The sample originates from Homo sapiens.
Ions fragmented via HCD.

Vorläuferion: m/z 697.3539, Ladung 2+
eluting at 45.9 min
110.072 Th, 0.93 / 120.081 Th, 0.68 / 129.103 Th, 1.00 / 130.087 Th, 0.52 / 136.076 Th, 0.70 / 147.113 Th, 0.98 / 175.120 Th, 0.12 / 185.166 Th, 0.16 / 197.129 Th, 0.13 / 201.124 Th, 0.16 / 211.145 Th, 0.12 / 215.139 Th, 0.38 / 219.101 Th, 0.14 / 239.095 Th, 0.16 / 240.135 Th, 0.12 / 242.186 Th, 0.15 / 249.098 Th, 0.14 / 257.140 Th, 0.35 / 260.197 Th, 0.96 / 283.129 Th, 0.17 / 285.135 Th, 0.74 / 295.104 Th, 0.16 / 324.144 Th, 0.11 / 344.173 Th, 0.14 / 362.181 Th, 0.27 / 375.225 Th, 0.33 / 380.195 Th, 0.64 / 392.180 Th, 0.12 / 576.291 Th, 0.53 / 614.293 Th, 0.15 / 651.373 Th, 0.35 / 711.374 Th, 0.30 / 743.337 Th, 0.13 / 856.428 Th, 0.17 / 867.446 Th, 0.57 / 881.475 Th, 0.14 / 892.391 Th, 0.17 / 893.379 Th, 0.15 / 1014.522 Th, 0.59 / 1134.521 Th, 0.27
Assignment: LEHFTDLYDIK [99%]
Monoisotopic mass: 1392.6925 Da | Protein: Clathrin heavy chain 1 (CLTC, Q00610) | Species: Homo sapiens | Precursor neutral mass: 1392.693 Da | Stretches of unproven order: L1-E2, T5-D6
Marked peaks:
ion	m/z
imm(H)	110.072
imm(F)	120.081
y1-H2O	129.103
y1-NH3	130.087
imm(Y)	136.076
y1	147.113
a2	215.139
y2-H2O	242.186
HF-CO internal	257.140
y2	260.197
HF internal	285.135
b3-H2O	362.181
y3	375.225
b3	380.195
DLY internal	392.180
y9^2	576.291
y5	651.373
b6	743.337
b7	856.428
y7	867.446
y8	1014.522
b9	1134.521